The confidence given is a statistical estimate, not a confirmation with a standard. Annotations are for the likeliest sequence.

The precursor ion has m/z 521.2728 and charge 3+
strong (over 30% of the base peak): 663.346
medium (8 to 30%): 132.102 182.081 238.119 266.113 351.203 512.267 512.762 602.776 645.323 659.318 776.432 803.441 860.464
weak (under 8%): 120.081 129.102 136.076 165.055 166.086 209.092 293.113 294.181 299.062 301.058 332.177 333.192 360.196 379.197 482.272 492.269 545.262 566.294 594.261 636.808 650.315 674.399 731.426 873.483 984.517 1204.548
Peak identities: y_1 132.102, b_10++ 545.262, b_11 1204.548, b_11++ 602.776, b_12++ 659.318, b_11-NH3++ 594.261, b_12-H2O++ 650.315
Candidate peptides: {"KGSSKQQSEEDLLL": 0.90}
Elemental formula: C65H112N18O26 | Precursor error: -1.9 ppm | Share of listed intensity explained: 15% | Bond coverage: 4 of 13 | Residues the ladder does not order: K1-E10

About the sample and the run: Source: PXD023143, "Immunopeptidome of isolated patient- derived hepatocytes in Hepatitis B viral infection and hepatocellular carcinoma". The sample was sourced from Homo sapiens. Experimental condition: extract: HLA-I bound peptides (immunoprecipitation). The experiment did not involve protease digestion of the sample. Setup: Orbitrap Fusion Lumos, HCD.